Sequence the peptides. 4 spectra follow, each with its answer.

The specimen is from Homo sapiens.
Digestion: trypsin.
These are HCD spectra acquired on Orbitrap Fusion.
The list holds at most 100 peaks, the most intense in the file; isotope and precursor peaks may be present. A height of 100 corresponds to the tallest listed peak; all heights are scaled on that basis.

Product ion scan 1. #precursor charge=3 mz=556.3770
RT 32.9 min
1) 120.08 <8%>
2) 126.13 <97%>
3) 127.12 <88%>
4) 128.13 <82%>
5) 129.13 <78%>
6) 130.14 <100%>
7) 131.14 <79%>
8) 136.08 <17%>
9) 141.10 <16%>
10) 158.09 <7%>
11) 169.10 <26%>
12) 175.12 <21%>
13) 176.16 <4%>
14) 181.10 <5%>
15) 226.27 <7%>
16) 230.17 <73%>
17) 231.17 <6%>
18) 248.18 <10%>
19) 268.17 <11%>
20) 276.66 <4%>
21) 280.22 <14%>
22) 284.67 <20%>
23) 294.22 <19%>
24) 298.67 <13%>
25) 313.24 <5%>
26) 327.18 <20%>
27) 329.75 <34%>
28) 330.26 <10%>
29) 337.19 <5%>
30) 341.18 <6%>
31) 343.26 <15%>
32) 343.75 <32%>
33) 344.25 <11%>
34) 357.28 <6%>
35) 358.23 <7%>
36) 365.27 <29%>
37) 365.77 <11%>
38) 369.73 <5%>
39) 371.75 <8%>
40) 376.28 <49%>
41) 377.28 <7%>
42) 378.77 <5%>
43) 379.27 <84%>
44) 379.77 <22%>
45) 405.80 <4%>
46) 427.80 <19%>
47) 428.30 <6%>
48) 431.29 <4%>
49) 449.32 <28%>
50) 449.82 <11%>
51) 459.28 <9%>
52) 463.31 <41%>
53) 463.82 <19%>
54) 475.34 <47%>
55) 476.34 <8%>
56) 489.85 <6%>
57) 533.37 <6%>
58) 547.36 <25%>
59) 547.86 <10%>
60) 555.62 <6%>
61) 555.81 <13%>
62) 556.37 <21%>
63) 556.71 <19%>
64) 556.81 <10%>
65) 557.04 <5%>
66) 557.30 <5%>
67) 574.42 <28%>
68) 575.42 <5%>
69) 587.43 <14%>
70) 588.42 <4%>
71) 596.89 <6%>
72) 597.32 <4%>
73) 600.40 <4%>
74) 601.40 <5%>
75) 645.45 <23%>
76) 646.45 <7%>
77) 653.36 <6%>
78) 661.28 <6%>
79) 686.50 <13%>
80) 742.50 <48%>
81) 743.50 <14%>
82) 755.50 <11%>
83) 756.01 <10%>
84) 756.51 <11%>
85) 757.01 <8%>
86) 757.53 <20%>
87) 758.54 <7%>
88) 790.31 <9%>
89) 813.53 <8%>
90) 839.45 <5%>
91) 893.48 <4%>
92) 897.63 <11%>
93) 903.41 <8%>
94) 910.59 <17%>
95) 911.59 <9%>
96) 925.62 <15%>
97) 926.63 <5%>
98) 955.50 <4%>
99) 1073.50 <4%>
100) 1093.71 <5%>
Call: (tmt)-K(tmt)VAPAPAVVK(tmt), probability 0.99
Precursor error: -1.3 ppm; Intensity explained: 71%; Cleavages seen: 9 of 9; From protein: Large ribosomal subunit protein eL8 (RPL7A, P62424); Location: 11-20
Fragment ions:
* 126.13 = tag reporter
* 127.12 = tag reporter
* 128.13 = tag reporter
* 129.13 = tag reporter
* 130.14 = tag reporter
* 131.14 = tag reporter
* 141.10 = internal AP-28
* 169.10 = internal AP
* 230.17 = whole tag
* 231.17 = whole tag M+1
* 268.17 = internal VAP
* 294.22 = b(1)^2+
* 337.19 = internal APAP
* 343.75 = b(2)^2+
* 344.25 = b(2)^2+ M+1
* 371.75 = y(5)^2+
* 376.28 = y(1)
* 377.28 = y(1) M+1
* 379.27 = b(3)^2+
* 379.77 = b(3)^2+ M+1
* 427.80 = b(4)^2+
* 428.30 = b(4)^2+ M+1
* 463.31 = b(5)^2+
* 463.82 = b(5)^2+ M+1
* 475.34 = y(2)
* 547.36 = b(7)^2+
* 547.86 = b(7)^2+ M+1
* 574.42 = y(3)
* 575.42 = y(3) M+1
* 587.43 = b(1)
* 596.89 = b(8)^2+
* 645.45 = y(4)
* 646.45 = y(4) M+1
* 686.50 = b(2)
* 742.50 = y(5)
* 743.50 = y(5) M+1
* 757.53 = b(3)
* 758.54 = b(3) M+1
* 813.53 = y(6)
* 897.63 = a(5)
* 910.59 = y(7)
* 911.59 = y(7) M+1
* 925.62 = b(5)
* 926.63 = b(5) M+1
* 1093.71 = b(7)

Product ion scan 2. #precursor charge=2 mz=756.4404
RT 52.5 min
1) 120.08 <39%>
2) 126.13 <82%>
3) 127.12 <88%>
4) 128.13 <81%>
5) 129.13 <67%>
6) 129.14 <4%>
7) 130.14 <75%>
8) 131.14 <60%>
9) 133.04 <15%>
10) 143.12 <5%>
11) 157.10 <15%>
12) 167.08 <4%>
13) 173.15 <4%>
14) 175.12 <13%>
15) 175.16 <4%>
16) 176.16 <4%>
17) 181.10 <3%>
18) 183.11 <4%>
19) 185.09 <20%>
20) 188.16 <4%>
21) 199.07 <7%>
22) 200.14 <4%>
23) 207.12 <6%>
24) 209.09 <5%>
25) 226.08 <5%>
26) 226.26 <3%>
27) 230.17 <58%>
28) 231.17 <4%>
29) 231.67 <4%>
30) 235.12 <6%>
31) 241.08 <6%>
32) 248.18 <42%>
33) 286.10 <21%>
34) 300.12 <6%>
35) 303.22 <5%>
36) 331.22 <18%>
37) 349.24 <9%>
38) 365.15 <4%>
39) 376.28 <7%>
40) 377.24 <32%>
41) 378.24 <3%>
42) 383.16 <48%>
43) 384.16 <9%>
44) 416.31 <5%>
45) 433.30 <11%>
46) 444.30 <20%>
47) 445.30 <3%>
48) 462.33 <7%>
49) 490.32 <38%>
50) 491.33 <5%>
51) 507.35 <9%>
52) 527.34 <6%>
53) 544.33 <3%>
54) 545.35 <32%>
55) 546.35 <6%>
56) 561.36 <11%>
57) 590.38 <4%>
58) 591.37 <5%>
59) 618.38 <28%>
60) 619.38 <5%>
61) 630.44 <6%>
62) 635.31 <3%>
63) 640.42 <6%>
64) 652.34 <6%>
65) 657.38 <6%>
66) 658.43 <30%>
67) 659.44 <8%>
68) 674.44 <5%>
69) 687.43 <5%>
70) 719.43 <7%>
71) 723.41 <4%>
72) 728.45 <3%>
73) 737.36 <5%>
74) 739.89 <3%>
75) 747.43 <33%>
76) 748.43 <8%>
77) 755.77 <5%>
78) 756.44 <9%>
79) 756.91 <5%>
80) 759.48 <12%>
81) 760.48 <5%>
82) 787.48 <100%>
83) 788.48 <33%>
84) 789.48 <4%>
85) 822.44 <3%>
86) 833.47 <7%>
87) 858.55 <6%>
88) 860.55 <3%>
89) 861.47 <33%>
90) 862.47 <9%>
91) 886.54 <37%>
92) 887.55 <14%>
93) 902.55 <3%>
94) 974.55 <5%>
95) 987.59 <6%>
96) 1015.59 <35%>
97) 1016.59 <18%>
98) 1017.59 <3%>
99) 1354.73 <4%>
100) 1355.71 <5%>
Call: (tmt)-TLFVGLPPPADR, probability 0.95
Precursor error: -3.2 ppm; Intensity explained: 43%; Cleavages seen: 6 of 11; From protein: Nuclear valosin-containing protein-like (NVL, O15381); Location: 743-754
Fragment ions:
* 120.08 = imm(F)
* 126.13 = tag reporter
* 127.12 = tag reporter
* 128.13 = tag reporter
* 129.13 = tag reporter
* 129.14 = tag reporter
* 130.14 = tag reporter
* 131.14 = tag reporter
* 175.12 = y(1)
* 230.17 = whole tag
* 231.17 = whole tag M+1
* 303.22 = a(1)
* 331.22 = b(1)
* 416.31 = a(2)
* 444.30 = b(2)
* 445.30 = b(2) M+1
* 591.37 = b(3)
* 635.31 = y(6)-17
* 652.34 = y(6)
* 747.43 = precursor-18^2+
* 756.44 = precursor^2+
* 822.44 = y(8)
* 860.55 = b(6)

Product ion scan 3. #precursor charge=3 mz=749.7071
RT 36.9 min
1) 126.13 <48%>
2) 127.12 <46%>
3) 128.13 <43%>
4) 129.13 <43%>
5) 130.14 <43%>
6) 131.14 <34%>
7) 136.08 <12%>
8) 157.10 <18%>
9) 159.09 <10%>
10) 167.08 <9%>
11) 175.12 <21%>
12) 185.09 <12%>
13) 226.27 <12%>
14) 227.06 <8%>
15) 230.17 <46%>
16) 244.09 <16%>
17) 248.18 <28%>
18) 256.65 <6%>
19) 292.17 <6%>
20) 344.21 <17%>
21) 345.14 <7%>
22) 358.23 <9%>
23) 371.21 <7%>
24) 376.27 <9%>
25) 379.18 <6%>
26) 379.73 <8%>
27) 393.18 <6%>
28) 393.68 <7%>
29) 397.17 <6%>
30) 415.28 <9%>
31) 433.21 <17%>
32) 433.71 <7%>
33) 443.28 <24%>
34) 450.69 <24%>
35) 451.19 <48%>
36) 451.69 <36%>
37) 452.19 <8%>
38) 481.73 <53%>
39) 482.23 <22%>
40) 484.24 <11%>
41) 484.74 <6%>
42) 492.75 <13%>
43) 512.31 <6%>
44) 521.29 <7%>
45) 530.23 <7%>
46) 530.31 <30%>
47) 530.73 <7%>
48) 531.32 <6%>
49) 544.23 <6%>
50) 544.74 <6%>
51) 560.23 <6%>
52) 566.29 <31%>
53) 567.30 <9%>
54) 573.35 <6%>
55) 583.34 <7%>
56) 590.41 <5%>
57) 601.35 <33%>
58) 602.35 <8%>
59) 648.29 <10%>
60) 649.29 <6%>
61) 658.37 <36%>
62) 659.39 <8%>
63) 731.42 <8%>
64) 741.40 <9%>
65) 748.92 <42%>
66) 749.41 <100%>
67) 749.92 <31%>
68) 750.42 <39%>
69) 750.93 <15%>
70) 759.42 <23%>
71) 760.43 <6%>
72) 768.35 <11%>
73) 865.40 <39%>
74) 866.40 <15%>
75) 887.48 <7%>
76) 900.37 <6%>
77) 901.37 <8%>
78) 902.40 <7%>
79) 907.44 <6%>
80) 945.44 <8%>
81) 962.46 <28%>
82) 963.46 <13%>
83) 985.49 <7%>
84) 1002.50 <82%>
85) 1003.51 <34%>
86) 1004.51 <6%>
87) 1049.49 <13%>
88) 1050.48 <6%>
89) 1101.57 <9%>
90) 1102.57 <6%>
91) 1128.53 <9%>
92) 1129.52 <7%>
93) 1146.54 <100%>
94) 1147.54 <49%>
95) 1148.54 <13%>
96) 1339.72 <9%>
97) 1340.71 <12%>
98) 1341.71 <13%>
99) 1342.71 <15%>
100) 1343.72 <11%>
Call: (tmt)-NVSAGTQDVPSPPSDYVER, probability 0.99
Precursor error: -1.0 ppm; Intensity explained: 65%; Cleavages seen: 15 of 18; From protein: Occludin (OCLN, Q16625); Location: 300-318
Fragment ions:
* 126.13 = tag reporter
* 127.12 = tag reporter
* 128.13 = tag reporter
* 129.13 = tag reporter
* 130.14 = tag reporter
* 131.14 = tag reporter
* 136.08 = imm(Y)
* 157.10 = internal PS-28
* 167.08 = internal PS-18
* 175.12 = y(1)
* 185.09 = internal PS
* 230.17 = whole tag
* 244.09 = internal QD
* 344.21 = b(1)
* 345.14 = internal TQD
* 397.17 = internal PPSD
* 415.28 = a(2)
* 433.21 = y(7)^2+
* 433.71 = y(7)^2+ M+1
* 443.28 = b(2)
* 481.73 = y(8)^2+
* 482.23 = y(8)^2+ M+1
* 512.31 = b(3)-18
* 530.31 = b(3)
* 531.32 = b(3) M+1
* 560.23 = internal PPSDY
* 566.29 = y(4)
* 567.30 = y(4) M+1
* 573.35 = a(4)
* 583.34 = b(4)-18
* 601.35 = b(4)
* 602.35 = b(4) M+1
* 658.37 = b(5)
* 731.42 = a(6)
* 741.40 = b(6)-18
* 759.42 = b(6)
* 760.43 = b(6) M+1
* 768.35 = y(6)
* 865.40 = y(7)
* 866.40 = y(7) M+1
* 887.48 = b(7)
* 945.44 = y(8)-17
* 962.46 = y(8)
* 963.46 = y(8) M+1
* 1002.50 = b(8)
* 1003.51 = b(8) M+1
* 1004.51 = b(8) M+2
* 1049.49 = y(9)
* 1050.48 = y(9) M+1
* 1101.57 = b(9)
* 1102.57 = b(9) M+1
* 1128.53 = y(10)-18
* 1129.52 = y(10)-18 M+1
* 1146.54 = y(10)
* 1147.54 = y(10) M+1
* 1148.54 = y(10) M+2

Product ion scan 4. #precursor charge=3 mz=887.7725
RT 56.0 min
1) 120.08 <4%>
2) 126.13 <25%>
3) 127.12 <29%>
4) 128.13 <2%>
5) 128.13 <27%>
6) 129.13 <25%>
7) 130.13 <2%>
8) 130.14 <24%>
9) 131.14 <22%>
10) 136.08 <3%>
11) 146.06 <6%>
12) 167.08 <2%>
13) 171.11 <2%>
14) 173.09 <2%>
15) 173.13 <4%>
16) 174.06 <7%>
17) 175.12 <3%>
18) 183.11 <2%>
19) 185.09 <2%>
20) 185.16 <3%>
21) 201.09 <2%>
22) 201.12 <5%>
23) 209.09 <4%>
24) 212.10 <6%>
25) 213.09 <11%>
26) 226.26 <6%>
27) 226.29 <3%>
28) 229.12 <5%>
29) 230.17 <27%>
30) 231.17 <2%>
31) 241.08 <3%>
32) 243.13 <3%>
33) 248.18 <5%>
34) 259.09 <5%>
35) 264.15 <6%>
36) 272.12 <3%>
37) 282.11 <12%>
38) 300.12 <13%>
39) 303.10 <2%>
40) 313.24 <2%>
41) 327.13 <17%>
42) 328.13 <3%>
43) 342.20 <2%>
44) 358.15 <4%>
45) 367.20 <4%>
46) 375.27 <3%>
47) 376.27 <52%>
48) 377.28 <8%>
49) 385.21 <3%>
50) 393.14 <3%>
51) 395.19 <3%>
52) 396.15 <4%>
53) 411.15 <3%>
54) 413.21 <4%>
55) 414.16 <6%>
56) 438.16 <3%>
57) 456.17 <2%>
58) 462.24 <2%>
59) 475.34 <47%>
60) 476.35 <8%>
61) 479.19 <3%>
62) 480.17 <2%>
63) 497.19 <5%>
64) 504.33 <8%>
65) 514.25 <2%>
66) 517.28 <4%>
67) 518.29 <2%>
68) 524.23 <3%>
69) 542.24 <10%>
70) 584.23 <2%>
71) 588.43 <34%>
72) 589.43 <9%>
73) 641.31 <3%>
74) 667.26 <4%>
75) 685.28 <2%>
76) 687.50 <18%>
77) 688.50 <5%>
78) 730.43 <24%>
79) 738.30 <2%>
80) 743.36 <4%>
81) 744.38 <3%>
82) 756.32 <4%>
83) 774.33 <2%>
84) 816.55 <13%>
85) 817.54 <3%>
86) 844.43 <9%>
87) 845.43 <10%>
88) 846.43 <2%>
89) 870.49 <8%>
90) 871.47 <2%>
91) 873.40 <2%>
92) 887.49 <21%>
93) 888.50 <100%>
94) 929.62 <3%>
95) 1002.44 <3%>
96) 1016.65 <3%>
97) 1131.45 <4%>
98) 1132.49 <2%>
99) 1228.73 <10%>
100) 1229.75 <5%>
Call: (ac)-MEPNDSTSTAVEEPDSLEVLVK(tmt), probability 0.99
Precursor error: +0.6 ppm; Intensity explained: 54%; Cleavages seen: 9 of 21; From protein: Large proline-rich protein BAG6 (BAG6, P46379); Location: 1-22
Fragment ions:
* 126.13 = tag reporter
* 127.12 = tag reporter
* 128.13 = tag reporter
* 128.13 = tag reporter
* 129.13 = tag reporter
* 130.13 = tag reporter
* 130.14 = tag reporter
* 131.14 = tag reporter
* 146.06 = a(1)
* 174.06 = b(1)
* 230.17 = whole tag
* 231.17 = whole tag M+1
* 282.11 = internal PDS-18
* 300.12 = internal PDS
* 303.10 = b(2)
* 327.13 = internal PND
* 328.13 = internal PND M+1
* 342.20 = internal LEV
* 376.27 = y(1)
* 377.28 = y(1) M+1
* 456.17 = internal EPND
* 475.34 = y(2)
* 476.35 = y(2) M+1
* 542.24 = internal PDSLE
* 588.43 = y(3)
* 589.43 = y(3) M+1
* 641.31 = internal PDSLEV
* 687.50 = y(4)
* 688.50 = y(4) M+1
* 870.49 = y(14)-18^2+
* 929.62 = y(6)
* 1016.65 = y(7)
* 1228.73 = y(9)